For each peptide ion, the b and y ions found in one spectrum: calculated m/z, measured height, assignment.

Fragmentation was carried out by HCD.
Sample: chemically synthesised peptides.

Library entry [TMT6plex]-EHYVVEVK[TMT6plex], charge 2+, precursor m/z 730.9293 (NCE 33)
359.213; 919 "b1"
376.276; 709 "y1"
475.344; 569 "y2"
496.272; 719 "b2"
604.387; 629 "y3"
659.335; 999 "b3"
703.455; 779 "y4"
758.403; 849 "b4"
802.524; 759 "y5"
857.472; 589 "b5"
965.587; 589 "y6"
986.514; 589 "b6"
1102.646; 280 "y7"

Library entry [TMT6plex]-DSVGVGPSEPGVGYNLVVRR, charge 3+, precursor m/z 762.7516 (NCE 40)
175.119; 450 "y1"
215.648; 10 "y3²⁺"
321.724; 20 "y5²⁺"
331.220; 30 "y2"
345.197; 270 "b1"
378.746; 20 "y6²⁺"
430.288; 30 "y3"
432.229; 290 "b2"
460.277; 30 "y7²⁺"
488.788; 60 "y8²⁺"
529.357; 40 "y4"
531.298; 300 "b3"
538.322; 50 "y9²⁺"
566.833; 40 "y10²⁺"
588.319; 999 "b4"
615.359; 689 "y11²⁺"
642.441; 40 "y5"
679.881; 20 "y12²⁺"
687.387; 689 "b5"
744.409; 789 "b6"
756.484; 40 "y6"
771.923; 60 "y14²⁺"
800.434; 150 "y15²⁺"
841.462; 30 "b7"
849.968; 20 "y16²⁺"
878.479; 80 "y17²⁺"
919.547; 50 "y7"
928.013; 30 "y18²⁺"
928.494; 160 "b8"
971.529; 160 "y19²⁺"
976.569; 170 "y8"
1056.568; 110 "b19²⁺"
1057.536; 270 "b9"
1075.637; 40 "y9"
1132.659; 50 "y10"
1211.611; 40 "b11"
1229.711; 180 "y11"
1445.786; 10 "y13"
1599.860; 30 "y15"

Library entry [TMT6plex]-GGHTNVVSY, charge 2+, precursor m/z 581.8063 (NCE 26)
182.081; 20 "y1"
269.113; 60 "y2"
291.664; 10 "b4²⁺"
348.685; 400 "b5²⁺"
368.182; 20 "y3"
398.219; 999 "b6²⁺"
447.753; 390 "b7²⁺"
481.272; 30 "b3"
491.269; 170 "b8²⁺"
581.293; 30 "y5"
582.320; 230 "b4"
696.363; 40 "b5"
795.431; 90 "b6"
894.500; 50 "b7"

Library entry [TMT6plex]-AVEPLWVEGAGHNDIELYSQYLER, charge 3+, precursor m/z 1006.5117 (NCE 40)
175.119; 330 "y1"
301.207; 370 "b1"
304.162; 60 "y2"
400.276; 370 "b2"
417.246; 60 "y3"
529.318; 999 "b3"
580.309; 70 "y4"
626.371; 260 "b4"
708.367; 70 "y5"
739.455; 979 "b5"
795.400; 190 "y6"
840.405; 30 "y13²⁺"
852.931; 110 "b14²⁺"
925.534; 420 "b6"
958.463; 230 "y7"
973.994; 90 "b16²⁺"
1024.603; 150 "b7"
1030.536; 50 "b17²⁺"
1071.547; 280 "y8"
1153.646; 110 "b8"
1200.589; 240 "y9"
1210.667; 120 "b9"
1281.704; 80 "b10"
1313.674; 310 "y10"
1338.725; 70 "b11"
1428.701; 190 "y11"
1542.743; 230 "y12"
1679.802; 40 "y13"
1736.824; 50 "y14"
1993.925; 30 "y17"

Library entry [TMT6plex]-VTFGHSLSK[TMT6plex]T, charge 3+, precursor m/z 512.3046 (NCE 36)
329.239; 70 "b1"
386.221; 190 "b5²⁺"
429.737; 190 "b6²⁺"
430.286; 120 "b2"
451.269; 20 "y6²⁺"
477.323; 100 "y2"
529.795; 10 "b8²⁺"
564.355; 450 "y3"
577.355; 170 "b3"
634.376; 999 "b4"
677.440; 250 "y4"
764.472; 340 "y5"
771.435; 30 "b5"
858.467; 10 "b6"

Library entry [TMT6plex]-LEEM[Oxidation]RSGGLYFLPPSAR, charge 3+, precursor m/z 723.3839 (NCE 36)
175.119; 642 "y1"
264.150; 143 "y5²⁺"
343.254; 143 "b1"
430.241; 143 "y4"
472.297; 214 "b2"
527.294; 999 "y5"
601.339; 357 "b3"
640.378; 285 "y6"
691.353; 143 "b10²⁺"
710.888; 143 "y13²⁺"
764.887; 214 "b11²⁺"
784.406; 71 "y14²⁺"
787.446; 285 "y7"
821.429; 143 "b12²⁺"
950.509; 285 "y8"
997.516; 71 "b16²⁺"
1177.636; 143 "y11"
1264.668; 214 "y12"

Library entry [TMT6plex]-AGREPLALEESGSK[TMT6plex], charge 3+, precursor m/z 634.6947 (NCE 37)
232.158; 20 "y2²⁺"
257.669; 210 "b3²⁺"
301.207; 70 "b1"
322.190; 290 "b4²⁺"
358.229; 20 "b2"
370.716; 50 "b5²⁺"
376.276; 310 "y1"
427.258; 190 "b6²⁺"
462.777; 569 "b7²⁺"
463.308; 260 "y2"
514.330; 70 "b3"
519.319; 430 "b8²⁺"
520.329; 619 "y3"
583.840; 799 "b9²⁺"
607.361; 999 "y4"
630.356; 20 "y10²⁺"
643.372; 80 "b4"
648.361; 629 "b10²⁺"
691.878; 210 "b11²⁺"
720.388; 130 "b12²⁺"
736.404; 679 "y5"
740.425; 20 "b5"
763.904; 110 "b13²⁺"
801.438; 70 "y13²⁺"
853.509; 110 "b6"
865.446; 709 "y6"
924.546; 180 "b7"
978.531; 240 "y7"
1037.630; 90 "b8"
1049.568; 150 "y8"
1162.652; 20 "y9"
1166.673; 110 "b9"
1259.704; 170 "y10"
1295.716; 70 "b10"
1382.748; 20 "b11"
1439.769; 30 "b12"
1526.801; 30 "b13"

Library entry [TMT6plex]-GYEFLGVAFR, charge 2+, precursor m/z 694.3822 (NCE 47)
175.119; 719 "y1"
287.192; 320 "b1"
322.187; 80 "y2"
393.224; 80 "y3"
450.255; 260 "b2"
492.293; 50 "y4"
549.314; 100 "y5"
579.298; 999 "b3"
662.398; 70 "y6"
726.366; 729 "b4"
809.467; 110 "y7"
839.450; 240 "b5"
896.472; 509 "b6"
938.509; 30 "y8"
995.540; 40 "b7"
1101.573; 20 "y9"

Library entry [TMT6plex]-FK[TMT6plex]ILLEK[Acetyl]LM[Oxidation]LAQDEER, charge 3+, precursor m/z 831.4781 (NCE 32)
175.119; 220 "y1"
304.162; 160 "y2"
367.752; 90 "b2²⁺"
377.239; 40 "b1"
424.294; 230 "b3²⁺"
433.204; 270 "y3"
480.836; 519 "b4²⁺"
537.378; 380 "b5²⁺"
548.231; 100 "y4"
601.899; 480 "b6²⁺"
645.822; 20 "y10²⁺"
676.290; 210 "y5"
686.952; 999 "b7²⁺"
734.497; 50 "b2"
743.494; 619 "b8²⁺"
747.327; 400 "y6"
817.012; 290 "b9²⁺"
847.581; 60 "b3"
860.411; 300 "y7"
873.554; 80 "b10²⁺"
909.072; 40 "b11²⁺"
960.665; 70 "b4"
973.102; 10 "b12²⁺"
1007.446; 160 "y8"
1030.615; 20 "b13²⁺"
1073.749; 70 "b5"
1120.530; 80 "y9"
1159.658; 20 "b15²⁺"
1202.791; 90 "b6"
1290.636; 30 "y10"
1372.897; 50 "b7"
1419.678; 30 "y11"
1485.981; 20 "b8"